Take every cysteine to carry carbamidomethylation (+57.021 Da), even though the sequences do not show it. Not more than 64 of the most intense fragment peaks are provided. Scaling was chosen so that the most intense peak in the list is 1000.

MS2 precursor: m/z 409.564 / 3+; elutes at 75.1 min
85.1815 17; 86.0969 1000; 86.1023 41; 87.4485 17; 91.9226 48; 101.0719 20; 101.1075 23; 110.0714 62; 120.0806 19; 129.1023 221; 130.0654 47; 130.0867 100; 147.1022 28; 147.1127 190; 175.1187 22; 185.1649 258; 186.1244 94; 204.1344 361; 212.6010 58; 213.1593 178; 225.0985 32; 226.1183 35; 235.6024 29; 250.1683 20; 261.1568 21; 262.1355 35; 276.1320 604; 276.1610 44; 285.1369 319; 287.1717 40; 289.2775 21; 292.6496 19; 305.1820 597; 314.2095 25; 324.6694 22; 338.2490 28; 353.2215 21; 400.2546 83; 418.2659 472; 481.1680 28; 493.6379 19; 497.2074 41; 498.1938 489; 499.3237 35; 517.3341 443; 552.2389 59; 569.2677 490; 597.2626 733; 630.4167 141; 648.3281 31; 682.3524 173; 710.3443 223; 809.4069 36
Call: RD[Dehydrated]DEVIVLTGK
Probability: 0.40
Not ruled out: RDD[Dehydrated]EVIVLTGK (0.40); RDDE[Dehydrated]VIVLTGK (0.10)
These differ only in where the modification sits.
Interpreted peaks, taking the likeliest candidate: 86.0969 (imm. L/I), 101.1075 (imm. K), 129.1023 (y1-18), 130.0867 (y1-17), 147.1127 (y1), 185.1649 (internal VI-28), 186.1244 (y2-18), 204.1344 (y2), 213.1593 (internal VI), 250.1683 (y5-18^2+), 287.1717 (y3-18), 305.1820 (y3), 314.2095 (internal VLT), 400.2546 (y4-18), 418.2659 (y4), 481.1680 (b4-17), 498.1938 (b4), 499.3237 (y5-18), 517.3341 (y5), 569.2677 (a5), 597.2626 (b5), 630.4167 (y6), 682.3524 (a6), 710.3443 (b6), 809.4069 (b7)

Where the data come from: The digest was prepared with trypsin. Measured on Q Exactive (HCD).